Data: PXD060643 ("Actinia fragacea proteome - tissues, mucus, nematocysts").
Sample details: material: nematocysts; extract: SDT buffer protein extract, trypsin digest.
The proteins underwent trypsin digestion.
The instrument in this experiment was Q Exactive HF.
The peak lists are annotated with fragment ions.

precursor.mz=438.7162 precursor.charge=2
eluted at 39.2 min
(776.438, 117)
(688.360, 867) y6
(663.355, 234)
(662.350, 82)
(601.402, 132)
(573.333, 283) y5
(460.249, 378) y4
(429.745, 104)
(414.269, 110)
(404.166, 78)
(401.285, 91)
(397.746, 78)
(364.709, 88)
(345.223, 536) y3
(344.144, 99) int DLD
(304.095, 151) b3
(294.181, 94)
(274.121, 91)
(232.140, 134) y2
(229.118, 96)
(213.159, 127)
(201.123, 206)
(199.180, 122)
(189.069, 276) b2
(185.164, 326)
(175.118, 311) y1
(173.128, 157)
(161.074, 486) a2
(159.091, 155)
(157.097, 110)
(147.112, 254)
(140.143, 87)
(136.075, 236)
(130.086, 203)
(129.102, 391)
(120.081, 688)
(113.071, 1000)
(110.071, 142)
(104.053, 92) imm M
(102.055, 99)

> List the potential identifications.
1. GMDLDIGR (very strong, 99%)

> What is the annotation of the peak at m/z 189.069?
The ion observed at m/z 189.069 is b2. It represents the first 2 residues (GM), charge 1+.

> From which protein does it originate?
Scaffold attachment factor B1-like isoform X1 (LOC116296390, A0A6P8I6C1, Actinia tenebrosa), residues 951 to 958.